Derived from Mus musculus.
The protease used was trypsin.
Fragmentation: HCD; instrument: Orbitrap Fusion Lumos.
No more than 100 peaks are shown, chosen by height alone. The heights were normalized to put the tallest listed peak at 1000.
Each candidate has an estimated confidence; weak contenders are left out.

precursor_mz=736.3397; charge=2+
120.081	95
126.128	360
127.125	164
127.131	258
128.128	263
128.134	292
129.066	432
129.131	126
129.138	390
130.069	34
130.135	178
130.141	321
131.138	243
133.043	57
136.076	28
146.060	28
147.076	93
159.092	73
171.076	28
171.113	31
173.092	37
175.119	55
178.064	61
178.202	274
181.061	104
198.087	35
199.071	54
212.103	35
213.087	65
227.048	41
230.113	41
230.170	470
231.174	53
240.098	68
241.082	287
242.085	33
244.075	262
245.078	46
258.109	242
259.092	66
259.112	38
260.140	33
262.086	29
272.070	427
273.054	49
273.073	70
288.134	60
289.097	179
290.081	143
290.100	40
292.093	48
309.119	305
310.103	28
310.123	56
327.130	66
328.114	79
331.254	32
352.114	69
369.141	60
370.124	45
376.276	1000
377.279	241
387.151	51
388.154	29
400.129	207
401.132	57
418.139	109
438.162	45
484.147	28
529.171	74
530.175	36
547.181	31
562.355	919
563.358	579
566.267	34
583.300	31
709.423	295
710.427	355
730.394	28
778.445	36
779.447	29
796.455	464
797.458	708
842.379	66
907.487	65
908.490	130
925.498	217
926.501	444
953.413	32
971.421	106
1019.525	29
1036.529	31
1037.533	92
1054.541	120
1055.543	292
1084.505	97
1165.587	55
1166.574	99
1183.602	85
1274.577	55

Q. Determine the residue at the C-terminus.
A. Lysine, K.

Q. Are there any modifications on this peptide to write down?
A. Yes. Modification(s): carbamidomethylation on C2 and a TMT 6/10/11-plex tag on K9.

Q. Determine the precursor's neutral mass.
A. 1470.665 Da, found by subtracting 1.00728 from the m/z and multiplying the difference by 2.

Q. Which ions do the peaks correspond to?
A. 376.276 = y1; 562.355 = y2; 709.423 = y3; 796.455 = y4; 925.498 = y5; 1054.541 = y6; 290.081 = b2; 418.139 = b3; 547.181 = b4; 778.445 = y4-H2O; 907.487 = y5-H2O; 1036.529 = y6-H2O; 272.070 = b2-H2O; 400.129 = b3-H2O; 529.171 = b4-H2O; 262.086 = a2; 230.113 = internal QE-CO; 240.098 = internal QE-H2O; 241.082 = internal EE-H2O; 258.109 = internal QE; 259.092 = internal EE; 289.097 = internal C(cam)Q; 369.141 = internal QEE-H2O; 387.151 = internal QEE; 120.081 = imm F; 133.043 = imm C(cam); 159.092 = imm W; 230.170 = intact tag; 126.128 = tag reporter; 127.125 = tag reporter; 127.131 = tag reporter; 128.128 = tag reporter; 128.134 = tag reporter; 129.131 = tag reporter; 129.138 = tag reporter; 130.135 = tag reporter; 130.141 = tag reporter; 131.138 = tag reporter; 231.174 = intact tag iso1; 242.085 = internal EE-H2O iso1; 259.112 = internal QE iso1; 273.073 = b2-H2O iso1; 290.100 = internal C(cam)Q iso1; 377.279 = y1 iso1; 388.154 = internal QEE iso1; 401.132 = b3-H2O iso1; 530.175 = b4-H2O iso1; 563.358 = y2 iso1; 779.447 = y4-H2O iso1

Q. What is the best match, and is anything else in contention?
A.
1. EC(cam)QEESFWK(tmt) (confidence 0.99)

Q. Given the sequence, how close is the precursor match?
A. With a calculated m/z of 736.3399, the error comes to -0.3 ppm.

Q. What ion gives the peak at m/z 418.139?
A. The ion observed at m/z 418.139 is b3. It represents the first 3 residues (ECQ), charge 1+.